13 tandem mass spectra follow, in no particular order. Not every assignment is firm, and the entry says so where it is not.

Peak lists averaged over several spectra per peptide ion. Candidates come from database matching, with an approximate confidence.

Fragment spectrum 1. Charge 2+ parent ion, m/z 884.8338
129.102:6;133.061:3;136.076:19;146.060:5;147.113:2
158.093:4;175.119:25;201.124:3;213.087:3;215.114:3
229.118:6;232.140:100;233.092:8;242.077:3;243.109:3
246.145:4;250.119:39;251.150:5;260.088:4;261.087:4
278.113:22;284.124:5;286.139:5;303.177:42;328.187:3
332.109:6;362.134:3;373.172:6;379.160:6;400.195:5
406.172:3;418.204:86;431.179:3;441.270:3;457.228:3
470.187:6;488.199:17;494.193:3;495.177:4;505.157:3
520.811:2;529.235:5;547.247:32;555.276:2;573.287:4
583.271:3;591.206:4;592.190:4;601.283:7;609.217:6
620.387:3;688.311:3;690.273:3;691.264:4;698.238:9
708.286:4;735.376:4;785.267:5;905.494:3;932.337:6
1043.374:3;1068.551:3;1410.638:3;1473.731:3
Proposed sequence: NYTDDVEFSC(triox)EDAGR
Assignment confidence: 99%
Next best: none
PTMs: trioxidation on C10
Intensity explained: 77%
Bond coverage: 13 of 14
Source protein: 2-isopropylmalate synthase (leuA, P09151)
Organism: Escherichia coli
Peaks accounted for: 136.076 imm Y; 158.093 y1-NH3+; 175.119 y1+; 201.124 internal-VE-CO; 215.114 y2-NH3+; 229.118 internal-VE; 232.140 y2+; 250.119 a2+; 261.087 b2-NH3+; 278.113 b2+; 303.177 y3+; 332.109 internal-TDD; 362.134 b3-NH3+; 379.160 b3+; 400.195 y4-H2O+; 418.204 y4+; 431.179 internal-TDDV; 494.193 b4+; 495.177 internal-YTDD; 529.235 y5-H2O+; 547.247 y5+; 591.206 b5-H2O+; 592.190 b5-NH3+; 609.217 b5+; 690.273 b6-H2O+; 691.264 b6-NH3+; 698.238 y6+; 708.286 b6+; 785.267 y7+; 932.337 y8+; 1043.374 y9-H2O+

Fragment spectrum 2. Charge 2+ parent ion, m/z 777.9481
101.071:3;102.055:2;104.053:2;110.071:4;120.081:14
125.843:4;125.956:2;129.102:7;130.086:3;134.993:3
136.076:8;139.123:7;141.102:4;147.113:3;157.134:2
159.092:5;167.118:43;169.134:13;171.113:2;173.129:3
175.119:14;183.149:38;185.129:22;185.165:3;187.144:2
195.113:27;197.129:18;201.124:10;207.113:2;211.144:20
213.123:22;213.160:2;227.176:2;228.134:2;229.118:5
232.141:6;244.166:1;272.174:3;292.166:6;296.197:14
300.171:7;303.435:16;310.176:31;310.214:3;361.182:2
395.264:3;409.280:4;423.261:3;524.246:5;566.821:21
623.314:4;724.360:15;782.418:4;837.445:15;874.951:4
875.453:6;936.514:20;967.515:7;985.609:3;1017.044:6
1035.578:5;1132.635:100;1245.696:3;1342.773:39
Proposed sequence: (ac)-GLPIPVVITVYADR
Assignment confidence: 99%
Next best: none
PTMs: acetylation on the N-terminus
Intensity explained: 72%
Bond coverage: 11 of 13
Source protein: Large ribosomal subunit protein uL11 (rplK, P0A7J7)
Organism: Escherichia coli
Peaks accounted for: 136.076 imm Y; 169.134 internal-PV-CO; 173.129 internal-TV-CO; 175.119 y1+; 183.149 internal-LP-CO; 185.129 a2+; 185.165 internal-VI-CO; 195.113 b2-H2O+; 197.129 internal-PV; 201.124 internal-TV; 211.144 internal-LP; 213.123 b2+; 213.160 internal-VI; 292.166 b3-H2O+; 296.197 internal-PVV; 310.176 b3+; 310.214 internal-IPV; 361.182 y3+; 395.264 a4+; 409.280 internal-IPVV; 423.261 b4+; 524.246 y4+; 566.821 y10++; 623.314 y5+; 724.360 y6+; 837.445 y7+; 936.514 y8+; 1035.578 y9+; 1132.635 y10+; 1342.773 y12+

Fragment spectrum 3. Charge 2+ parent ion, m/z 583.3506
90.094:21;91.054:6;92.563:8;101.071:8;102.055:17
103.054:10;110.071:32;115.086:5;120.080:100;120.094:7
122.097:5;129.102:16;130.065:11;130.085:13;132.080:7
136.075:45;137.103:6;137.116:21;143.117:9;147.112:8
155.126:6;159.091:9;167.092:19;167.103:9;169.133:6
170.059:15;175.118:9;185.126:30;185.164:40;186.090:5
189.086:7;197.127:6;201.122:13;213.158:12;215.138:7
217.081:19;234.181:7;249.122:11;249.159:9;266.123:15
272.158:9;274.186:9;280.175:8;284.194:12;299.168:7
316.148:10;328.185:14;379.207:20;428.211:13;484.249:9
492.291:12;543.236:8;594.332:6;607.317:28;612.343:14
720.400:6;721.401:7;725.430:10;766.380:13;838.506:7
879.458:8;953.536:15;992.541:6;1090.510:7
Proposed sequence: VLDLIAH(cam)ISK
Assignment confidence: 99%
Next best: none
PTMs: carbamidomethylation on H7
Intensity explained: 21%
Bond coverage: 5 of 9
Source protein: Glyceraldehyde-3-phosphate dehydrogenase A (gapA, P0A9B2)
Organism: Escherichia coli
Peaks accounted for: 110.071 imm H; 129.102 y1-H2O+; 130.085 y1-NH3+; 147.112 y1+; 185.164 a2+; 213.158 b2+; 328.185 b3+; 594.332 y5-H2O+; 612.343 y5+; 725.430 y6+; 838.506 y7+; 953.536 y8+

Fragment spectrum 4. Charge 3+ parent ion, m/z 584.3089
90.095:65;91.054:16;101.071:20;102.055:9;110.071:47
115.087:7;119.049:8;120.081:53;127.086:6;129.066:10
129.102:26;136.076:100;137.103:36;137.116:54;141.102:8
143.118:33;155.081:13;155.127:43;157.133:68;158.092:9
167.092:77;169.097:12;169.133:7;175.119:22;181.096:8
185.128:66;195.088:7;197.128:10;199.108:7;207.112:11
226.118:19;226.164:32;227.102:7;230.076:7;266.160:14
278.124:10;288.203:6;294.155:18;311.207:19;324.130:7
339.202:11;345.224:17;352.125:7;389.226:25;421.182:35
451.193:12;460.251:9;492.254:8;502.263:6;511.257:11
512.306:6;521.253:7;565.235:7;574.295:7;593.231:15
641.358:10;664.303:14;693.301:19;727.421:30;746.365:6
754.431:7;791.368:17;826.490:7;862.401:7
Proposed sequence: LAVGDPE(cam)H(cam)VPAGIYAK
Assignment confidence: 25%
Next best: LAVGD(cam)PEH(cam)VPAGIYAK, probability 25%; LAVGD(cam)PE(cam)HVPAGIYAK, probability 5%
Peaks accounted for for the first candidate: 110.071 imm H; 129.102 y1-H2O+; 136.076 imm Y; 157.133 a2+; 185.128 b2+; 226.118 internal-PAG; 339.202 internal-PAGI; 502.263 internal-PAGIY; 593.231 internal-DPE(cam)H(cam)

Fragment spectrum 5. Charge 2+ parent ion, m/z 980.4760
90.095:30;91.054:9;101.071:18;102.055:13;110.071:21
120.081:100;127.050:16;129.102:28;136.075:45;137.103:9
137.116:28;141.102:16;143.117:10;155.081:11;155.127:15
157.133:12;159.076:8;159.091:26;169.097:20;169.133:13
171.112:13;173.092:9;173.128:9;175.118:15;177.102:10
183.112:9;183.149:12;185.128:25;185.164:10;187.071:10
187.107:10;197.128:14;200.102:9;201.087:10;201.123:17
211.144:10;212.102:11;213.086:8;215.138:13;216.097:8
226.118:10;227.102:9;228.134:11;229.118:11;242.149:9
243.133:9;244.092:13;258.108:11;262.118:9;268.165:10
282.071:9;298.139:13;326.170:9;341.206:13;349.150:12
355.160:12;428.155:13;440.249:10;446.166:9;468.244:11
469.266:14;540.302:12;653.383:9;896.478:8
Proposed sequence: GN(deam)GFNPAEGLINELAGAWK(deam)
Assignment confidence: 40%
Next best: GNGFN(deam)PAEGLINELAGAWK(deam), probability 10%; GNGFNPAEGLIN(deam)ELAGAWK(deam), probability 10%
Peaks accounted for for the first candidate: 102.055 imm E; 120.081 imm F; 159.091 imm W

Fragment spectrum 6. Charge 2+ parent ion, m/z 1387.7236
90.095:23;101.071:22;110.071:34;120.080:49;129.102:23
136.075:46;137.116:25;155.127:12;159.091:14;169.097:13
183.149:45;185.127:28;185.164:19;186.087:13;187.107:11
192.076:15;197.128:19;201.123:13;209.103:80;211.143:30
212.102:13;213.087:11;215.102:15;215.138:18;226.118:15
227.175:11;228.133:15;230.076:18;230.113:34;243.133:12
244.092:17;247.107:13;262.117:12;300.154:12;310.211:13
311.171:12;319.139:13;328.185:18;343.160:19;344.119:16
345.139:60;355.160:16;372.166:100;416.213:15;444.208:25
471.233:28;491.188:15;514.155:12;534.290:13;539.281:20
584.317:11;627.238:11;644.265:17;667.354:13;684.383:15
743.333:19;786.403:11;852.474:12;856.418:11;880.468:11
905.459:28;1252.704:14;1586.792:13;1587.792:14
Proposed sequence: TQDVLLVAQYQF(deam)DFGLRPSIAYTK
Assignment confidence: 60%
Next best: none
Peaks accounted for: 101.071 imm Q; 120.080 imm F; 129.102 y1-H2O+; 136.075 imm Y; 212.102 b2-H2O+; 213.087 b2-NH3+; 230.113 b2+; 328.185 internal-DVL; 343.160 internal-QDV; 345.139 b3+; 416.213 a4+; 444.208 b4+; 539.281 b5-H2O+; 1252.704 y11+

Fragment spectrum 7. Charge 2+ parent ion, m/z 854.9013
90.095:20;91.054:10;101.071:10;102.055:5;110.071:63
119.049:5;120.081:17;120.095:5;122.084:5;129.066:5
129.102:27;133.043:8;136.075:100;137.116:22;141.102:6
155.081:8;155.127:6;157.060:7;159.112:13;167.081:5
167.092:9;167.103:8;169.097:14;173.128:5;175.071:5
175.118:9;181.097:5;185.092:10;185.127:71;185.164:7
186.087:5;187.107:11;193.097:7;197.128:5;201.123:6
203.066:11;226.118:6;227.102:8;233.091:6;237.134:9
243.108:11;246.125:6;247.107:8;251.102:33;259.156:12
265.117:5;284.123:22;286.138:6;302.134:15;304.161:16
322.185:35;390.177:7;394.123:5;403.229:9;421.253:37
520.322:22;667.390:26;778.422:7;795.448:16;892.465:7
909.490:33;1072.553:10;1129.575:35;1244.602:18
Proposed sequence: VSDYDGYNQFVVHR(+10)
Assignment confidence: 99%
Next best: none
PTMs: a heavy SILAC label on R14
Intensity explained: 65%
Bond coverage: 12 of 13
Source protein: Tol-Pal system protein TolB (tolB, P0A855)
Organism: Escherichia coli
Peaks accounted for: 101.071 imm Q; 110.071 imm H; 120.081 imm F; 136.075 imm Y; 159.112 a2+; 169.097 b2-H2O+; 175.071 internal-SD-CO; 185.127 y1+; 187.107 b2+; 203.066 internal-SD; 237.134 internal-VH; 243.108 internal-NQ; 284.123 b3-H2O+; 302.134 b3+; 322.185 y2+; 390.177 internal-NQF; 394.123 internal-DYD; 421.253 y3+; 520.322 y4+; 667.390 y5+; 778.422 y6-NH3+; 795.448 y6+; 892.465 y7-NH3+; 909.490 y7+; 1072.553 y8+; 1129.575 y9+; 1244.602 y10+

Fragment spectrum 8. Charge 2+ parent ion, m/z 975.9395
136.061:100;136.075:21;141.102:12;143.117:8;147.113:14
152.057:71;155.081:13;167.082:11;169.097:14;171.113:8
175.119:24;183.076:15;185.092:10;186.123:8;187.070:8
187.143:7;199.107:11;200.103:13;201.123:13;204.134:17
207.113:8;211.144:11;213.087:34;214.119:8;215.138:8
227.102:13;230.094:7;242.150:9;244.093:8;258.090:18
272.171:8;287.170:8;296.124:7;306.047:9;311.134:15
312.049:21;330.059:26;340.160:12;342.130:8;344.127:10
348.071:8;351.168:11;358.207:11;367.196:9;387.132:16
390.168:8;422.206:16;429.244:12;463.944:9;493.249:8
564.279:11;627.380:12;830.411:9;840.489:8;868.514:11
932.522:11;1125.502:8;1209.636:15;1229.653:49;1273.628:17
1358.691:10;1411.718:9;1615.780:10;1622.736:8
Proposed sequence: EAQPAGNSAMMDALAAAM(ox)GK
Assignment confidence: 90%
Next best: none
PTMs: oxidation on M18
Intensity explained: 17%
Bond coverage: 8 of 19
Source protein: Protein YhgF (yhgF, P46837)
Organism: Escherichia coli
Peaks accounted for: 147.113 y1+; 183.076 b2-H2O+; 186.123 y2-H2O+; 204.134 y2+; 287.170 y3-CH4SO+; 311.134 b3-H2O+; 351.168 y3+; 358.207 y4-CH4SO+; 422.206 y4+; 429.244 y5-CH4SO+; 493.249 y5+; 564.279 y6+; 1125.502 y11+; 1622.736 y17+

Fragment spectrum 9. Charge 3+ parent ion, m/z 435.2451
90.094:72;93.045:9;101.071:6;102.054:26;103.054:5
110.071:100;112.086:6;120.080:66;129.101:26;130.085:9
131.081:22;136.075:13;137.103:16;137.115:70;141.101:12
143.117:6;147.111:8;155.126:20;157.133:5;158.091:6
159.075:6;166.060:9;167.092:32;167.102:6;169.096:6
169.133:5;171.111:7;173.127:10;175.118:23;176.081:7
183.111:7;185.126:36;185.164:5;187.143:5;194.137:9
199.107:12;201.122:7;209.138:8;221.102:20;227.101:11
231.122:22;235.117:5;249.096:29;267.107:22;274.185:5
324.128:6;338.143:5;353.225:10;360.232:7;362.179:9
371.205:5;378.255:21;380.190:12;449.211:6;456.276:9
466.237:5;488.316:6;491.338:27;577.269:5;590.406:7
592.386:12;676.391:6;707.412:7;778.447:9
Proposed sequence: EHLSQEVLGK(+8)R
Assignment confidence: 90%
Next best: none
PTMs: a heavy SILAC label on K10
Intensity explained: 26%
Bond coverage: 3 of 10
Source protein: Transcriptional regulatory protein CpxR (cpxR, P0AE88)
Organism: Escherichia coli
Peaks accounted for: 101.071 imm Q; 102.054 a1+; 110.071 imm H; 112.086 imm R-NH3; 158.091 y1-NH3+; 175.118 y1+; 249.096 b2-H2O+; 267.107 b2+; 362.179 b3-H2O+; 380.190 b3+; 449.211 b4-H2O+; 466.237 internal-HLSQ; 577.269 b5-H2O+

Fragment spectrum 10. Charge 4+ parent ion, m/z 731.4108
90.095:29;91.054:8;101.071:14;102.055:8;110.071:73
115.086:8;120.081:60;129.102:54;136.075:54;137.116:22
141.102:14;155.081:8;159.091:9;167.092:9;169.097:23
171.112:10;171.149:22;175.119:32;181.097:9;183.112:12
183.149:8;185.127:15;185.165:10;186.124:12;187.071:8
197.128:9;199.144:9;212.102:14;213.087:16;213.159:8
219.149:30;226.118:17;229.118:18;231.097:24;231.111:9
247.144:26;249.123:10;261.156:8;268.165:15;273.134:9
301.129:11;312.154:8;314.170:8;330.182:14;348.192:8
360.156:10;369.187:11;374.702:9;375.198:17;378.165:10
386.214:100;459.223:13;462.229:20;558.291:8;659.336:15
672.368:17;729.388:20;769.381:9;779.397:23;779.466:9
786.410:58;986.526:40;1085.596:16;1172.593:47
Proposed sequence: VQLK(+8)VLEVQGMKVFTEVTVGGPLSNNK
Assignment confidence: 90%
Next best: none
PTMs: a heavy SILAC label on K4
Intensity explained: 34%
Bond coverage: 8 of 26
Source protein: Pyruvate kinase II (pykA, P21599)
Organism: Escherichia coli
Peaks accounted for: 101.071 imm Q; 102.055 imm E; 120.081 imm F; 129.102 y1-H2O+; 212.102 internal-GGP; 261.156 y2+; 268.165 internal-GPL; 330.182 internal-VFT-H2O; 348.192 internal-VFT; 360.156 internal-FTE-H2O; 375.198 y3+; 378.165 internal-FTE; 462.229 y4+; 558.291 y5-NH3+; 672.368 y6+; 729.388 y7+; 769.381 y8-NH3+; 786.410 y8+; 986.526 y10+; 1085.596 y11+

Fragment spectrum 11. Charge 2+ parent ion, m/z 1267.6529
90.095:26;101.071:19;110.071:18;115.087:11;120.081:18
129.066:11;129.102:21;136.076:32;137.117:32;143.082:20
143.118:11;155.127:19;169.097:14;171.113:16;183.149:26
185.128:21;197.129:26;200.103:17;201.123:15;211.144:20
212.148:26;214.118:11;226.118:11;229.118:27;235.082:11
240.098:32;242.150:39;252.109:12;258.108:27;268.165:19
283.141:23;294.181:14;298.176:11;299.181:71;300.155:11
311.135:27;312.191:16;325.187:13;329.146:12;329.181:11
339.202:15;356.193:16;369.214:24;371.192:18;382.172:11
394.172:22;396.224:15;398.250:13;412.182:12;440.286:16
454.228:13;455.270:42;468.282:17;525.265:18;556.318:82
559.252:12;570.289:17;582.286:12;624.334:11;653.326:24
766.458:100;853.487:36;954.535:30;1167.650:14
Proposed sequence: AAVEQATINLQ(deam)YANVTSPITGVSGK(deam)
Assignment confidence: 20%
Next best: AAVEQATINLQYAN(deam)VTSPITGVSGK(deam), probability 20%; AAVEQATIN(deam)LQYANVTSPITGVSGK(deam), probability 15%
Peaks accounted for for the first candidate: 101.071 imm Q; 115.087 a2+; 136.076 imm Y; 143.082 b2+; 242.150 b3+; 371.192 b4+; 570.289 b6+; 653.326 b7-H2O+

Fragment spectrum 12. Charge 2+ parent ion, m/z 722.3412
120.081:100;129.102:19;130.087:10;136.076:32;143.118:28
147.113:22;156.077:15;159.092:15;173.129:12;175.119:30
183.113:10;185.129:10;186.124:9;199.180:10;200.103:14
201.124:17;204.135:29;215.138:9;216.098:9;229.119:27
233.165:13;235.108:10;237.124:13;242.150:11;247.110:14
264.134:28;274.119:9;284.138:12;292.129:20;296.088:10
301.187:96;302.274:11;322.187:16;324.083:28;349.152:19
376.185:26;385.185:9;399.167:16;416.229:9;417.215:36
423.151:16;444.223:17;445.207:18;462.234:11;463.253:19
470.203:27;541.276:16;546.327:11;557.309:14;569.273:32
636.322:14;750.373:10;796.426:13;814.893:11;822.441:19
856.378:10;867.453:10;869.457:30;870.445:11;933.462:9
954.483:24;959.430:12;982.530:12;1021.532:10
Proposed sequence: DY(no2)VAQFEASALGK
Assignment confidence: 99%
Next best: none
PTMs: nitration on Y2
Intensity explained: 28%
Bond coverage: 6 of 12
Peaks accounted for: 120.081 imm F; 129.102 y1-H2O+; 130.087 y1-NH3+; 136.076 imm Y; 147.113 y1+; 186.124 y2-H2O+; 204.135 y2+; 242.150 internal-ALG; 296.088 a2+; 324.083 b2+; 423.151 b3+; 546.327 y6+; 822.441 y8+; 933.462 y9-NH3+; 1021.532 y10+

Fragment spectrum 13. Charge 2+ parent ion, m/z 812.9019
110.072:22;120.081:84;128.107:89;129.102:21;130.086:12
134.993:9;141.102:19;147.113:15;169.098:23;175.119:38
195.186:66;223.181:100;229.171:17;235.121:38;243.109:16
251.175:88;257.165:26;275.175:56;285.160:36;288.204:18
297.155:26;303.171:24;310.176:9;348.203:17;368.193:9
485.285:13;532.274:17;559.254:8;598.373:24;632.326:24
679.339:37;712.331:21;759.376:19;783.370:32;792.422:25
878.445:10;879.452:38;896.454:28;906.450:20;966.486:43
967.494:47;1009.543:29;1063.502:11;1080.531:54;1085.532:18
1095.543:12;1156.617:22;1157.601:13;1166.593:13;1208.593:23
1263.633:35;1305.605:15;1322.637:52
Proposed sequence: (ac)-LFNQNSSLFDEIR
Assignment confidence: 99%
Next best: none
PTMs: acetylation on the N-terminus
Intensity explained: 44%
Bond coverage: 9 of 12
Source protein: Thymidine kinase (tdk, P23331)
Organism: Escherichia coli
Peaks accounted for: 120.081 imm F; 128.107 a1+; 175.119 y1+; 243.109 internal-NQ; 275.175 a2+; 285.160 b2-H2O+; 288.204 y2+; 303.171 b2+; 532.274 y4+; 679.339 y5+; 792.422 y6+; 879.452 y7+; 966.486 y8+; 967.494 y8+ isotope; 1063.502 y9-NH3+; 1080.531 y9+; 1305.605 y11-NH3+; 1322.637 y11+

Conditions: The sample derives from Escherichia coli. Fragmentation: HCD.